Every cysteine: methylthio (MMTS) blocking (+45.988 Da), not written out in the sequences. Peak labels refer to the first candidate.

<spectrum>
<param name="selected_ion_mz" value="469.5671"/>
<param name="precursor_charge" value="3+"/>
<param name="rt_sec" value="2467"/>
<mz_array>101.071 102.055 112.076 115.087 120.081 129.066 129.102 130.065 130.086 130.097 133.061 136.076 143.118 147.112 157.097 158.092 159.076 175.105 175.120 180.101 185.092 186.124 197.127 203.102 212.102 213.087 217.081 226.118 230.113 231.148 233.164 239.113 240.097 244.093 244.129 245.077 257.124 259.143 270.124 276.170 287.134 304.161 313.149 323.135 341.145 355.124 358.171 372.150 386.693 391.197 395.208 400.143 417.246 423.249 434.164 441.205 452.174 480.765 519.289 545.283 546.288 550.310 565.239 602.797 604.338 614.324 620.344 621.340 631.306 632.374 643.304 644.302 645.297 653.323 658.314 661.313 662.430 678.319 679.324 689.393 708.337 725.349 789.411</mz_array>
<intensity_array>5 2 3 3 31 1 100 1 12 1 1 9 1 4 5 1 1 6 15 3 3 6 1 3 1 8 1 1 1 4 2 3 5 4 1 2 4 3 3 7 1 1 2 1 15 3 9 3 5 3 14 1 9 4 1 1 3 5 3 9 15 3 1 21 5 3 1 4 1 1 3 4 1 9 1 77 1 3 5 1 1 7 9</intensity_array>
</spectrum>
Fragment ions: 175.120 is y1; 689.393 is y6; 423.249 is y7++; 480.765 is y8++; 545.283 is y9++; 602.797 is y10++; 653.323 is y11++; 203.102 is b2; 158.092 is y1-NH3; 186.124 is y3-H2O++; 185.092 is b2-H2O; 175.105 is a2; 102.055 is imm E
Proposed sequence: TTDEDRVNSTLR (99%)
Mods: none
Formula: C55H95N19O24
Precursor error: -0.2 ppm
Source protein: 1,3-beta-glucan synthase component GSC2 (GSC2, P40989)
Species: Saccharomyces cerevisiae
Measured neutral mass: 1405.679 Da
Probably co-isolated: FKDELER (2+), giving 276.170 is b2; 304.161 is y2; 391.197 is b3; 417.246 is y3; 546.288 is y4; 661.313 is y5; 789.411 is y6

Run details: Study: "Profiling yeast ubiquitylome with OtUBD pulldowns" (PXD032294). Species: Saccharomyces cerevisiae. Experimental condition: material: whole cell lysate, affinity pulldown eluate; medium: YPD; time: mid-exponential phase. Protein digestion was performed with trypsin. For these measurements the instrument was Q Exactive.